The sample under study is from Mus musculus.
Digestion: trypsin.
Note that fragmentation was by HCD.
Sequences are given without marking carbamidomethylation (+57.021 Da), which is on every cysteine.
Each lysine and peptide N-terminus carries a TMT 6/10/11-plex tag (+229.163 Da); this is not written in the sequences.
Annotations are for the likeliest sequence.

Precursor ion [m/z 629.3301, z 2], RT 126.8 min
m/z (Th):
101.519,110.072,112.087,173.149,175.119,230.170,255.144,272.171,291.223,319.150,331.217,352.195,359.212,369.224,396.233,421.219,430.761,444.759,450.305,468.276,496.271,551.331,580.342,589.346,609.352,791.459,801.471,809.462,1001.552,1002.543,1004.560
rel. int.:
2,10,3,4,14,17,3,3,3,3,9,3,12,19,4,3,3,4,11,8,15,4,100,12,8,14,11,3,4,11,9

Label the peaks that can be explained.
580.342 [prec-H3PO4++], 369.224 [y3], 230.170 [cleaved tag], 496.271 [b2], 791.459 [b5-H3PO4], 175.119 [y1], 359.212 [b1], 801.471 [y7-H3PO4], 110.072 [immonium H], 331.217 [a1], 609.352 [b3], 468.276 [a2], 396.233 [b5-H3PO4++], 444.759 [b6-H3PO4++], 551.331 [y5-H3PO4], 255.144 [y2-NH3], 112.087 [immonium R-NH3], 272.171 [y2], 352.195 [y3-NH3]

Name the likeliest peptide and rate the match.
EHLLS[+79.9663]PPR (prob. 99%)